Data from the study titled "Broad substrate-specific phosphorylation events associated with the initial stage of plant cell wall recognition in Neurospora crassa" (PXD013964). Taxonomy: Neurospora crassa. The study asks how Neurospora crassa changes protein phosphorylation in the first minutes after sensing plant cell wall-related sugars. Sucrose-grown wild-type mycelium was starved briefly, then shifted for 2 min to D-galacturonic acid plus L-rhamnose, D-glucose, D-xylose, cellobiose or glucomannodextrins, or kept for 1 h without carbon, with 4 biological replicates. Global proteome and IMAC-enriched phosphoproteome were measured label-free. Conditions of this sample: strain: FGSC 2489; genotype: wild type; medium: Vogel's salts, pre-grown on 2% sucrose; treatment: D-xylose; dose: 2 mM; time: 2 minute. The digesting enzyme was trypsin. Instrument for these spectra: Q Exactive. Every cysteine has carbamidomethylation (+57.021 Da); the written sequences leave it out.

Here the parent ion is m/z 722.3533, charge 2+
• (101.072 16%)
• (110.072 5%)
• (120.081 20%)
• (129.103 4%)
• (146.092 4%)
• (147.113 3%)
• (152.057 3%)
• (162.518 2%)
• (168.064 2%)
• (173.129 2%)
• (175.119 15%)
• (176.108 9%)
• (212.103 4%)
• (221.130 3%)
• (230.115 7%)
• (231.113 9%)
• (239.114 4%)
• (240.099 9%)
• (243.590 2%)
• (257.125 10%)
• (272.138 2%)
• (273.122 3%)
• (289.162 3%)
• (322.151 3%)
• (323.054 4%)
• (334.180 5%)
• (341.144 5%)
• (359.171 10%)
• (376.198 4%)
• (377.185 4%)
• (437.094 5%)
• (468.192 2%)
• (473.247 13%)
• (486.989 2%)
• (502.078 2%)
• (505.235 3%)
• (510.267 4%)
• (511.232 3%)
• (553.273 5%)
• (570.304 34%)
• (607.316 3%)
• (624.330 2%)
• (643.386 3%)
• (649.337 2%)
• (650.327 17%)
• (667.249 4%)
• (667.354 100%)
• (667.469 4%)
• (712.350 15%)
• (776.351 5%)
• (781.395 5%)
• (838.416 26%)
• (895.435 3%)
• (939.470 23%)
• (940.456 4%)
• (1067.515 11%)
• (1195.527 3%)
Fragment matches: [(175.12, "y1"), (289.16, "y2"), (376.20, "y3"), (473.25, "y4"), (570.30, "y5"), (667.35, "y6"), (334.18, "y6++"), (781.40, "y7"), (838.42, "y8"), (939.47, "y9"), (1067.52, "y10"), (377.19, "b3"), (505.24, "b4"), (272.14, "y2-NH3"), (553.27, "y5-NH3"), (649.34, "y6-H2O"), (650.33, "y6-NH3"), (231.11, "b2-H2O"), (359.17, "b3-H2O"), (221.13, "a2"), (212.10, "internal NP"), (230.12, "internal TQ"), (257.13, "internal QQ"), (273.12, "internal TGN"), (101.07, "Imm-Q"), (120.08, "Imm-F")]
Likeliest peptide: FTQQTGNPPPSNR (very high)
Backbone bonds with an ion: 10 of 12 | Source protein: RNA-binding protein VTS1 (vts1, Q7RZQ3) | Residues: 232-244 | Organism: Neurospora crassa | Neutral mass: 1442.692 Da